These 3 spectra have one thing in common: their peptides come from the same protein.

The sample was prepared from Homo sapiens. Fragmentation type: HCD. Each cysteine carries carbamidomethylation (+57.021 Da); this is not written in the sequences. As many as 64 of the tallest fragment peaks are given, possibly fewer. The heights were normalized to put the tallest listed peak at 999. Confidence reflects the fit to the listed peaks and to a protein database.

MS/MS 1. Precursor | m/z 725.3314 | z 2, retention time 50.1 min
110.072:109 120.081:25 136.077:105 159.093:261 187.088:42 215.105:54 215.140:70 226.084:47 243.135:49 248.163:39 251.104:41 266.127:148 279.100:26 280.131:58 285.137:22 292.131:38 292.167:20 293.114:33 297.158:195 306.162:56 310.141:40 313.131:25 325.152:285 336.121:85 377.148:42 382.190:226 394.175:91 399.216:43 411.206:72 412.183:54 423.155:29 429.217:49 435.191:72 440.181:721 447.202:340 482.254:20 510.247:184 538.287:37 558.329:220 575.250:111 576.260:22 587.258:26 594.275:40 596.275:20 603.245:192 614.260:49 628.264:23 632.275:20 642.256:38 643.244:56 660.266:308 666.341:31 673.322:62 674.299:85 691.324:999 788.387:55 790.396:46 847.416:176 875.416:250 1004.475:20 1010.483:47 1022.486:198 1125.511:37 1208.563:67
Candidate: (-17.03)-QNVDYGVPFHQY (99%)
Peak labels:
m/z 310.141: y2
m/z 447.202: y3
m/z 594.275: y4
m/z 691.324: y5
m/z 790.396: y6
m/z 847.416: y7
m/z 1010.483: y8
m/z 1125.511: y9
m/z 226.084: b2
m/z 325.152: b3
m/z 440.181: b4
m/z 603.245: b5
m/z 660.266: b6
m/z 292.131: y2-18
m/z 293.114: y2-17
m/z 576.260: y4-18
m/z 674.299: y5-17
m/z 423.155: b4-17
m/z 642.256: b6-18
m/z 643.244: b6-17
m/z 297.158: a3
m/z 412.183: a4
m/z 575.250: a5
m/z 632.275: a6
m/z 215.105: internal-VD
m/z 251.104: internal-DY-28
m/z 266.127: internal-HQ
m/z 279.100: internal-DY
m/z 285.137: internal-FH
m/z 336.121: internal-DYG
m/z 382.190: internal-PFH
m/z 435.191: internal-VDYG
m/z 510.247: internal-PFHQ
m/z 110.072: imm H
m/z 120.081: imm F
m/z 136.077: imm Y

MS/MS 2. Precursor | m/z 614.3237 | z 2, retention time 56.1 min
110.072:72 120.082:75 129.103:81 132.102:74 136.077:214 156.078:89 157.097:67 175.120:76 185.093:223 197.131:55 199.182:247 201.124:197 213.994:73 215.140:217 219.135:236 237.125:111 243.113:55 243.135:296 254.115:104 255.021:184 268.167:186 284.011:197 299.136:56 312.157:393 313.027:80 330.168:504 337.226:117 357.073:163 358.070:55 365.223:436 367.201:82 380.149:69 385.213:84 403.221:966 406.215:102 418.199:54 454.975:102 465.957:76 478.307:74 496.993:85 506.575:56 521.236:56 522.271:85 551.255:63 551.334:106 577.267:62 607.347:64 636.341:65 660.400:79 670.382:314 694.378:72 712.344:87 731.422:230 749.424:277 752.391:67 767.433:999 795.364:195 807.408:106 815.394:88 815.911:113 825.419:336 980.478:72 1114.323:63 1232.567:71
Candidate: LESMPPGLPSSL (99%)
Peak labels:
m/z 132.102: y1
m/z 219.135: y2
m/z 403.221: y4
m/z 670.382: y7
m/z 767.433: y8
m/z 243.135: b2
m/z 330.168: b3
m/z 712.344: b7
m/z 825.419: b8
m/z 201.124: y2-18
m/z 385.213: y4-18
m/z 749.424: y8-18
m/z 312.157: b3-18
m/z 807.408: b8-18
m/z 215.140: a2
m/z 157.097: internal-PS-28
m/z 185.093: internal-PS
m/z 268.167: internal-PGL
m/z 365.223: internal-PPGL

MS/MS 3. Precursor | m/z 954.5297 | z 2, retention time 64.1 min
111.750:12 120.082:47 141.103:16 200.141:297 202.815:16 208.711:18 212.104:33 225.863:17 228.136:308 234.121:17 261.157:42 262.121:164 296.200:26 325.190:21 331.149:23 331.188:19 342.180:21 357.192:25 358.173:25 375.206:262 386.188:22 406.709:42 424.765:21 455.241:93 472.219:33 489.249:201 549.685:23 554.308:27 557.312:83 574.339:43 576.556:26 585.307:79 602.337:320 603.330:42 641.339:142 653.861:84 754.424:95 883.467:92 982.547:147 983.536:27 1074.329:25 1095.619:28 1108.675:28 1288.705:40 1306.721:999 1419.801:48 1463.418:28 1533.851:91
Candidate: NIFNLPNIVELSVGHNK (99%)
Peak labels:
m/z 261.157: y2
m/z 455.241: y4
m/z 554.308: y5
m/z 641.339: y6
m/z 754.424: y7
m/z 883.467: y8
m/z 982.547: y9
m/z 1095.619: y10
m/z 1306.721: y12
m/z 653.861: y12(2+)
m/z 1419.801: y13
m/z 1533.851: y14
m/z 228.136: b2
m/z 375.206: b3
m/z 489.249: b4
m/z 602.337: b5
m/z 1288.705: y12-18
m/z 357.192: b3-18
m/z 358.173: b3-17
m/z 472.219: b4-17
m/z 585.307: b5-17
m/z 200.141: a2
m/z 574.339: a5
m/z 212.104: internal-PN
m/z 262.121: internal-FN
m/z 325.190: internal-NLP
m/z 120.082: imm F

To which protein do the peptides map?
Osteomodulin (OMD, Q99983).

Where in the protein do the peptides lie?
QNVDYGVPFHQY (47-58), LESMPPGLPSSL (224-235), NIFNLPNIVELSVGHNK (275-291).

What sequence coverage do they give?
Residue count: 41 covered of 421 total (10%).